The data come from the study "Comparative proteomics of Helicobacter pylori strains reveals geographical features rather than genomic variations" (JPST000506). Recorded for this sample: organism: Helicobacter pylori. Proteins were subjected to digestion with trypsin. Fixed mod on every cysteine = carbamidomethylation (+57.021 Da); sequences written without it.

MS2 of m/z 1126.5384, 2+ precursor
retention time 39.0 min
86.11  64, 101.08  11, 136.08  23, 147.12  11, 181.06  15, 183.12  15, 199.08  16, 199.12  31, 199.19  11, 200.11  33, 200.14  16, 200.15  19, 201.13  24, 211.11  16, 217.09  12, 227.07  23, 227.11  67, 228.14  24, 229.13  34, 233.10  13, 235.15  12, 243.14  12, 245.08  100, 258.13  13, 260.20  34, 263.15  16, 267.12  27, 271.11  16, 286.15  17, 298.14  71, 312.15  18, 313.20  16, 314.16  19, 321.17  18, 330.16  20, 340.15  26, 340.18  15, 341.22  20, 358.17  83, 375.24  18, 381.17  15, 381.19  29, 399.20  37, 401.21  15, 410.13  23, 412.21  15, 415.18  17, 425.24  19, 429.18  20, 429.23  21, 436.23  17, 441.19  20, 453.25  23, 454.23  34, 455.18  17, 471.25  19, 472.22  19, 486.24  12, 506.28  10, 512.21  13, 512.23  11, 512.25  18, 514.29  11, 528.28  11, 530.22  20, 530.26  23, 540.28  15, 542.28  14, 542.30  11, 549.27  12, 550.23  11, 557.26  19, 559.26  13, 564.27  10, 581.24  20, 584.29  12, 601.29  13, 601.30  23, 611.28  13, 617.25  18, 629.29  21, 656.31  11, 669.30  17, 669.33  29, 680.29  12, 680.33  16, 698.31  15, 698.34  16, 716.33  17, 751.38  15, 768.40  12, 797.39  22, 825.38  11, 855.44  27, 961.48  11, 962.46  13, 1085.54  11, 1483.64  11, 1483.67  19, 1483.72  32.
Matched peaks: 147.12 -> y1+ +K | 260.20 -> y2+ +L | 375.24 -> y3+ +D | 506.28 -> y4+ +M | 669.33 -> y5+ +Y | 768.40 -> y6+ +V | 855.44 -> y7+ +S | 1085.54 -> y9+ +MV | 1483.72 -> y13+ | 245.08 -> b2+ +ED | 358.17 -> b3+ +I | 471.25 -> b4+ +I | 542.28 -> b5+ +A | 227.07 -> b2-H2O+ | 340.15 -> b3-H2O+ | 453.25 -> b4-H2O+ | 751.38 -> b7-H2O+ | 330.16 -> a3+ | 514.29 -> a5+ | 298.14 -> internal PEA | 313.20 -> internal IAQ | 399.20 -> internal PEAT | 136.08 -> Y immonium
Peptide matches:
#1 EDIIAQVPEATMVSVYMDLK, probability 90%
Mods: none | Calculated mass: 2251.1116 Da | Error: -21.9 ppm | Share of listed intensity explained: 32% | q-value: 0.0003 | Source protein: RNA polymerase sigma factor RpoD (rpoD, P55993) | Residues: 376-395 | Species: Helicobacter pylori | Order taken from the database: E1-D2, Q6-V7, P8-T11, M12-V13